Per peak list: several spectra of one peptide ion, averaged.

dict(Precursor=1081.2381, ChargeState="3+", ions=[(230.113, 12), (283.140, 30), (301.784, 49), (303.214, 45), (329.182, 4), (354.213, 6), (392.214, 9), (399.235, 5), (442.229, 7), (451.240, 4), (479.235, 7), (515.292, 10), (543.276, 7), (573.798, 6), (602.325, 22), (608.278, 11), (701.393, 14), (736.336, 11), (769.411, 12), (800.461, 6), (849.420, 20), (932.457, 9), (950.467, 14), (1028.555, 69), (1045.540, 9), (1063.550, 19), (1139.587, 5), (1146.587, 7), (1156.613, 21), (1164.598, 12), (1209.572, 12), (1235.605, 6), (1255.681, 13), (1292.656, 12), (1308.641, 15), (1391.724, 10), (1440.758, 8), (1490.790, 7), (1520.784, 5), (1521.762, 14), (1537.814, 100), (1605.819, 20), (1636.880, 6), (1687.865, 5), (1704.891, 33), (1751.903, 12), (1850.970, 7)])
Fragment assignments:
303.214: y2+ +KR
515.292: y4+ +PD
602.325: y5+ +S
701.393: y6+ +V
800.461: y7+ +V
1028.555: y9+ +PM
1156.613: y10+ +Q
1255.681: y11+ +V
1440.758: y13+ +GQ
1537.814: y14+ +P
769.411: y14++
1636.880: y15+ +V
1751.903: y16+ +D
1850.970: y17+ +V
479.235: b4+
608.278: b5+ +E
736.336: b7+ +GA
849.420: b8+ +L
950.467: b9+ +T
1063.550: b10+ +L
1164.598: b11+ +T
1292.656: b12+ +Q
1391.724: b13+ +V
1490.790: b14+ +V
1605.819: b15+ +D
1704.891: b16+ +V
1139.587: y10-NH3+
1520.784: y14-NH3+
932.457: b9-H2O+
1045.540: b10-H2O+
573.798: b11-H2O++
1687.865: b16-NH3+
451.240: a4+
230.113: internal TQ
283.140: internal PGQ
329.182: internal TQV
442.229: internal QVVD
Peptide call: NLNHEGALTLTQVVDVPGQVQPMVVSPDKR (99%)
Mods: none
Formula: C140H233N41O45S
Calculated monoisotopic mass: 3240.6925 Da
Protein match: 6-phosphogluconolactonase (pgl, P52697)
Species: Escherichia coli
Residues whose order the peaks leave open: N1-H4, G6-A7, G18-Q19, P22-M23, P27-D28, K29-R30

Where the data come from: This sample is of Escherichia coli origin. Ions fragmented via HCD.